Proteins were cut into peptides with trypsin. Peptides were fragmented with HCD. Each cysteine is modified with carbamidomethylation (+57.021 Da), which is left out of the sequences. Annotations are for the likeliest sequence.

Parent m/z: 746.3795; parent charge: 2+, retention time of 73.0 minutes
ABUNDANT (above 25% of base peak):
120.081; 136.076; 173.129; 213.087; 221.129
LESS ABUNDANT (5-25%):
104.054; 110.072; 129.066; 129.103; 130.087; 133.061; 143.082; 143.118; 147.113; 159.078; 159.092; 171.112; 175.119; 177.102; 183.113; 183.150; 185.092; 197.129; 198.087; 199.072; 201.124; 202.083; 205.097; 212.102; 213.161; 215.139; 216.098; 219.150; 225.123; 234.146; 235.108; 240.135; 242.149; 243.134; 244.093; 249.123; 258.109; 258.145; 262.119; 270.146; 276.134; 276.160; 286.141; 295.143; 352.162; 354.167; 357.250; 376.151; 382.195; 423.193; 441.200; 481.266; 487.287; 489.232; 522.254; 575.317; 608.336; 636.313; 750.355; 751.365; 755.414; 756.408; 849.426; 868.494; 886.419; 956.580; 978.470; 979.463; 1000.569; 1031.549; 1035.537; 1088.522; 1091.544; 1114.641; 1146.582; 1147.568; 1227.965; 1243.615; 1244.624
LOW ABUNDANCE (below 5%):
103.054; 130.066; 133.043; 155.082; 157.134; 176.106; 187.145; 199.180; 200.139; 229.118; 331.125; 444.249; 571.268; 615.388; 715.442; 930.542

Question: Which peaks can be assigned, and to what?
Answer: 147.113 y(1); 234.146 y(2); 608.336 y(5); 755.414 y(6); 868.494 y(7); 1031.549 y(8); 1146.582 y(9); 1243.615 y(10); 249.123 b(2); 129.103 y(1)-H2O; 130.087 y(1)-NH3; 444.249 y(4)-NH3; 221.129 a(2); 376.151 internal-PDY; 489.232 internal-PDYL; 120.081 F immonium; 136.076 Y immonium

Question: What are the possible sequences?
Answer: TFPDYLFFQVSK
Chance of being right: 99%

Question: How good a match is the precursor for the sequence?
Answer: A theoretical m/z of 746.3796 puts the error at -0.1 ppm.

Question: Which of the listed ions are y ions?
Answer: y1, y2, y5, y6, y7, y8, y9 and y10.